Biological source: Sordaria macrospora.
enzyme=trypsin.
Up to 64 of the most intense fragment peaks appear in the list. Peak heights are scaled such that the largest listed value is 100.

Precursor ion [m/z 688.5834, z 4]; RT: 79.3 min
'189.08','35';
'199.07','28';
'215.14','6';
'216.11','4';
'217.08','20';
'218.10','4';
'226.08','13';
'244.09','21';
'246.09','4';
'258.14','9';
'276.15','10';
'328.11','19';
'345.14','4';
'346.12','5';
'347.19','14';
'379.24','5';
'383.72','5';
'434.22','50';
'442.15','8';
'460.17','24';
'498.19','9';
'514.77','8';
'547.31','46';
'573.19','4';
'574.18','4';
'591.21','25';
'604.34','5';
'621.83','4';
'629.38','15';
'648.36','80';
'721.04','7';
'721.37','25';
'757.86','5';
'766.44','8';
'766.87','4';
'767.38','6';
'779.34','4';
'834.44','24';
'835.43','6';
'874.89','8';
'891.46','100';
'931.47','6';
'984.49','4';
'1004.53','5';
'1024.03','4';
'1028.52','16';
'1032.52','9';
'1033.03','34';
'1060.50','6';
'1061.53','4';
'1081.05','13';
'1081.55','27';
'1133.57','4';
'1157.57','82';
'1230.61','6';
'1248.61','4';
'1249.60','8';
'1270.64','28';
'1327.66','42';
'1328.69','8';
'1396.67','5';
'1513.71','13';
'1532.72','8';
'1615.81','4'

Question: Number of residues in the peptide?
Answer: The peptide is 24 residues long.

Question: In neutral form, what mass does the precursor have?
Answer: A neutral mass of 2750.304 Da follows from (m/z − 1.00728) × 4.

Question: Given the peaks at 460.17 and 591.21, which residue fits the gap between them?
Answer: Peak-to-peak difference 131.04; matches methionine (M), residue mass 131.04.

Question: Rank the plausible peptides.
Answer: DTENMPPALLHHFDEIGWTLSAEK 99%

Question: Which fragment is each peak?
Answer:
* 891.46 = y8
* 648.36 = y6
* 434.22 = y4
* 547.31 = y5
* 199.07 = b2-H2O
* 1081.55 = y19++ iso1
* 591.21 = b5
* 460.17 = b4
* 834.44 = y7
* 217.08 = b2
* 328.11 = b3-H2O
* 629.38 = int(PPALLH)
* 347.19 = y3
* 1081.05 = y19++
* 276.15 = y2
* 1032.52 = y18++
* 258.14 = y2-H2O
* 442.15 = b4-H2O
* 1532.72 = y13
* 721.04 = y19+++
* 215.14 = int(TL)
* 1230.61 = y11-H2O
* 757.86 = y13-H2O++
* 1004.53 = y9
* 346.12 = b3
* 574.18 = b5-NH3
* 1248.61 = y11
* 1024.03 = y18-NH3++
* 766.87 = y13++
* 246.09 = int(NM)
* 573.19 = b5-H2O
* 1133.57 = y10
* 218.10 = int(NM-CO)
* 345.14 = int(TEN)

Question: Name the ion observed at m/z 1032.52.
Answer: The peak at m/z 1032.52 belongs to y18++, i.e. the last 18 residues (PALLHHFDEIGWTLSAEK), charge 2+.

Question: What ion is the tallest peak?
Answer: The ion y8 accounts for m/z 891.46: the last 8 residues (GWTLSAEK), charge 1+.

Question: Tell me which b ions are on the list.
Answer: b2, b3, b4 and b5.